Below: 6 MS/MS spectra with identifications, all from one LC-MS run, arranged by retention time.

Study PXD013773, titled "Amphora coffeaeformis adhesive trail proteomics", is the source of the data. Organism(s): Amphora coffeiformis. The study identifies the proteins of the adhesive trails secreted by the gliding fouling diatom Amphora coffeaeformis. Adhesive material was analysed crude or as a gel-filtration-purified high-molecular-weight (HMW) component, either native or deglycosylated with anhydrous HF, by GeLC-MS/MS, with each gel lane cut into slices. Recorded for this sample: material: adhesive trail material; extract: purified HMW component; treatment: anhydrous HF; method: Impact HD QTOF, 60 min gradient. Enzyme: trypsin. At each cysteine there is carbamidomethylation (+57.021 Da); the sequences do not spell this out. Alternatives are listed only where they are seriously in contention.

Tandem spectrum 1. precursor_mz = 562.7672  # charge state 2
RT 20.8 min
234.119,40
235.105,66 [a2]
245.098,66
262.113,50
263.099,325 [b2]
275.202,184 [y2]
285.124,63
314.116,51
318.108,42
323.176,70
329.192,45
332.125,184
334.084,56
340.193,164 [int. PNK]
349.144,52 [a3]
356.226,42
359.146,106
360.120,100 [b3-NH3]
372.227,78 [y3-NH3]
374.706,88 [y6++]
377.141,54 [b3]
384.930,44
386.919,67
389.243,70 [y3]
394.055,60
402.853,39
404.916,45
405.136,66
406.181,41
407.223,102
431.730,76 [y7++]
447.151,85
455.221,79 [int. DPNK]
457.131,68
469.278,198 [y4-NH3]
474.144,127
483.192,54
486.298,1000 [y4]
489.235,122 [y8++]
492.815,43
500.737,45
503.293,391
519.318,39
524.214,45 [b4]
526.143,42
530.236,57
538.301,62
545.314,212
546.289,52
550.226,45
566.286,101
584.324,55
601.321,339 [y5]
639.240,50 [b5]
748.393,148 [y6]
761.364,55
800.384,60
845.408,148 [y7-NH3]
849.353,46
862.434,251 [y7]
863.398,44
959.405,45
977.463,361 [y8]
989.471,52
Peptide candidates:
1) FDNFDPNKK (confidence 98%)
Calculated mass: 1123.5298 Da | Explained intensity: 57% | Order not shown by the fragments: none

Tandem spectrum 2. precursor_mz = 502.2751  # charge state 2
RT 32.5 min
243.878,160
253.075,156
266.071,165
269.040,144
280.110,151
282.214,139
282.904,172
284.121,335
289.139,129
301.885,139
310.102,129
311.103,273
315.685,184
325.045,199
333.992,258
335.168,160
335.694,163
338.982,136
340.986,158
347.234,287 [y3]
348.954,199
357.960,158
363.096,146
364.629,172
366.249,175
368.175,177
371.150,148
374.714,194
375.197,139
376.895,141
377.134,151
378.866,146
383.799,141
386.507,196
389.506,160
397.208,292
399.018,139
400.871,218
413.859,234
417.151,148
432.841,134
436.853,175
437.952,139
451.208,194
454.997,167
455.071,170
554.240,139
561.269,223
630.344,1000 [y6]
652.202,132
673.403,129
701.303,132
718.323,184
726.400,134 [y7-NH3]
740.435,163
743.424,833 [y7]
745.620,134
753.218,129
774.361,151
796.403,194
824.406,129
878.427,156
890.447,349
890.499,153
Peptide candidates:
1) LM[+15.9949]LPGELSK (confidence 90%)
Calculated mass: 1002.5420 Da | Explained intensity: 18% | Order not shown by the fragments: L1-M2, P4-E6, L7-K9

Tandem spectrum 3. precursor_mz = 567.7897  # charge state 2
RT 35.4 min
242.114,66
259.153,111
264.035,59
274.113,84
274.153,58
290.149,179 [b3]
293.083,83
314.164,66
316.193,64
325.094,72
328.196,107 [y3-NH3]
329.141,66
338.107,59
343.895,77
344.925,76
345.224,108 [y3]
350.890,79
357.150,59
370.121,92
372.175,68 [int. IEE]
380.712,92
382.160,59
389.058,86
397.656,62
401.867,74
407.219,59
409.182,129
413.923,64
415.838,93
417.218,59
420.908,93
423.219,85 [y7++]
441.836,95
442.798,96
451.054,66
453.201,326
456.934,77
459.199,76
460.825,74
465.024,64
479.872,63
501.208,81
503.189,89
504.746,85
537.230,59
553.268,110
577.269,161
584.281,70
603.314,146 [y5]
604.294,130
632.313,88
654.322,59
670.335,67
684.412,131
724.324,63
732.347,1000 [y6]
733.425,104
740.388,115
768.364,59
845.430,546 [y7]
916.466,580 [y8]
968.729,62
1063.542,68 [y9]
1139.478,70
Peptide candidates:
1) AFAIEEEIGR (confidence 99%)
Calculated mass: 1133.5717 Da | Explained intensity: 39% | Order not shown by the fragments: I8-R10

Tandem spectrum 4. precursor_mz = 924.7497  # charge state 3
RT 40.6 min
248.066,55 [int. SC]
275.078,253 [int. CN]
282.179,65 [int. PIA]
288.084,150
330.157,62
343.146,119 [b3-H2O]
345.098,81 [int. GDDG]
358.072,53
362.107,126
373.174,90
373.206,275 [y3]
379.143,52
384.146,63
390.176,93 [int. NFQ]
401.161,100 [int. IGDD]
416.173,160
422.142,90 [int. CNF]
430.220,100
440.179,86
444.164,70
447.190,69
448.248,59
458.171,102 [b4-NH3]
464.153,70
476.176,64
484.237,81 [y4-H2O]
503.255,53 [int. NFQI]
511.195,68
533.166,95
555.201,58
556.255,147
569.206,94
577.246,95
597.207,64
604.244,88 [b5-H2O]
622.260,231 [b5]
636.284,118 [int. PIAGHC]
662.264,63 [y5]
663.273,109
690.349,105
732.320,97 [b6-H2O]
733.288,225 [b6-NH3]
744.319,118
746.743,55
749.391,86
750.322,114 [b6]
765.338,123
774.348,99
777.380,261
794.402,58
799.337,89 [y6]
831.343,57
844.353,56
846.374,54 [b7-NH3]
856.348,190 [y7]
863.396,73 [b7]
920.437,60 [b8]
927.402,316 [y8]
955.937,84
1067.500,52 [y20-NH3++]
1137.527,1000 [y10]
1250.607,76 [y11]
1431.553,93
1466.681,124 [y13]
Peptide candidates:
1) LSCNFQIGDDGVTDLPIAGHCEPEK (confidence 90%)
Calculated mass: 2771.2531 Da | Explained intensity: 58% | Order not shown by the fragments: L1-F5, D9-V12, T13-D14, P16-I17, C21-E22, P23-K25

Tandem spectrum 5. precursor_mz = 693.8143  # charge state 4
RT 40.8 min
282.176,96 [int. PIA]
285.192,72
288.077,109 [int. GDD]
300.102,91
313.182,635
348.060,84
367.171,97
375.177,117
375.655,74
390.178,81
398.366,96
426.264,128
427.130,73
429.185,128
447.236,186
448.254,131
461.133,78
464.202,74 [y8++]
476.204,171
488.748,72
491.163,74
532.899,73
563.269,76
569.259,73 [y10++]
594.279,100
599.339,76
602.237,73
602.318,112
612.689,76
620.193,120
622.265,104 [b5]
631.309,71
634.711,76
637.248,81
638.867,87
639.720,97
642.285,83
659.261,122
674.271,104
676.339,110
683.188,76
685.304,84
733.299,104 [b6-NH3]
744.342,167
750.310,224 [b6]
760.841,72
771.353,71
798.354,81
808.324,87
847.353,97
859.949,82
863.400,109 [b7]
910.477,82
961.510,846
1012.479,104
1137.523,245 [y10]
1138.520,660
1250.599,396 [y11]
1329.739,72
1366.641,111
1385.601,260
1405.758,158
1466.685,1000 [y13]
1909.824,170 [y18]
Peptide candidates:
1) LSCNFQIGDDGVTDLPIAGHCEPEK (confidence 90%)
Calculated mass: 2771.2531 Da | Explained intensity: 28% | Order not shown by the fragments: L1-F5, G8-V12, T13-D14, P16-I17, A18-K25

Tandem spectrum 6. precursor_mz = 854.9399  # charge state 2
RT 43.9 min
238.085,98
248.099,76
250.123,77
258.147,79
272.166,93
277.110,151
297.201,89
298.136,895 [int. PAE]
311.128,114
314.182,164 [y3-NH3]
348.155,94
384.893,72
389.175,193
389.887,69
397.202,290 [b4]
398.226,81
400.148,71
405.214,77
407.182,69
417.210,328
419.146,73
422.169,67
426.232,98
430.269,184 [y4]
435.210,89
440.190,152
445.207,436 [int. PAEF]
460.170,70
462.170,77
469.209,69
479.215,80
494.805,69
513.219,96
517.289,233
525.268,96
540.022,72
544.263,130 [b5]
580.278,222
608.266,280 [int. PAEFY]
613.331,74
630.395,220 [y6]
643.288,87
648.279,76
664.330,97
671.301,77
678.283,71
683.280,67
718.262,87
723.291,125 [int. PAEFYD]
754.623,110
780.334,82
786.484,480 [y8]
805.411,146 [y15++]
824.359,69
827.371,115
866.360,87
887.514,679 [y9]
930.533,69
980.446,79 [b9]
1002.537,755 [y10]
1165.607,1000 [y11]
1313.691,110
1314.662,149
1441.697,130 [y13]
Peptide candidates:
1) VPAEFYDTGVLSVGVR (confidence 99%)
Calculated mass: 1707.8832 Da | Explained intensity: 55% | Order not shown by the fragments: P2-A3, L11-S12, V13-R16